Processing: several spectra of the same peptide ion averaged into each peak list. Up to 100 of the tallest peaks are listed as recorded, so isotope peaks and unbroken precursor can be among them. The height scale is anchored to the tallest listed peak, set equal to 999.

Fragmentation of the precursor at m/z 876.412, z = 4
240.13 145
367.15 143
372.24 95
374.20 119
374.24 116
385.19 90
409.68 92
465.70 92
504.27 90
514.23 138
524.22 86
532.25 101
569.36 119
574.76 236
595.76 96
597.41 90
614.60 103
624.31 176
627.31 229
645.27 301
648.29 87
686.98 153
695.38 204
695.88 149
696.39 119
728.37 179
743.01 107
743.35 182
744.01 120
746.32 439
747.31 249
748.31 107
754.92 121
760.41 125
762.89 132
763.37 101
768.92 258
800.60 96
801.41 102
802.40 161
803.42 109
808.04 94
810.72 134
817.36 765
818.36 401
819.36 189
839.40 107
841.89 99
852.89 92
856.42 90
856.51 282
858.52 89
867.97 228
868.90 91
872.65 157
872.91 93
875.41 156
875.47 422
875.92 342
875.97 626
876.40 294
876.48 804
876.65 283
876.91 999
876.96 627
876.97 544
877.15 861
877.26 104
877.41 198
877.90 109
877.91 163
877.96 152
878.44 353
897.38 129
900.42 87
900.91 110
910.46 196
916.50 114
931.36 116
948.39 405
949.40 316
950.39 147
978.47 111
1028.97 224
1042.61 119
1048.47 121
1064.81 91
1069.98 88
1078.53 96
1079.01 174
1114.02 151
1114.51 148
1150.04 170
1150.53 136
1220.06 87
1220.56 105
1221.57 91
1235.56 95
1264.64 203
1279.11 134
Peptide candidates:
#1 TFGHAIETGTGYGAWLHGEAVAAGTVMATDMSHR 90%
Molecular formula: C152H228N44O48S2
Matched intensity: 40%
Bonds covered: 13 of 33
Order not fixed by the main ion series: T1-A5, E7-Y12, G13-H17, G18-A20, A23-G24, D30-R34
Fragment matches: precursor(4+)+2i (876.91), precursor(4+)+3i (877.15), y7 (817.36), y6 (746.32), y8 (948.39), y7+i (818.36), y8+i (949.40), y5 (645.27), precursor(4+) (876.40), precursor(4+)+i (876.65), y6+i (747.31), y10(2+) (574.76), b6 (627.31), b20(2+) (1028.97), y7+2i (819.36), b22(3+)+i (743.35), b22(2+) (1114.02), b22(2+)+i (1114.51), y8+2i (950.39), b5 (514.23), y8-NH3 (931.36), b17(2+)+i (900.91), b22(3+) (743.01), y6+2i (748.31), b8-H2O (839.40), b21(2+) (1078.53), b12 (1235.56), y8-H2O(2+) (465.70), b17(2+) (900.42), y9(2+) (524.22)

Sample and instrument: Species: Zea mays. Fragmentation mode: CID.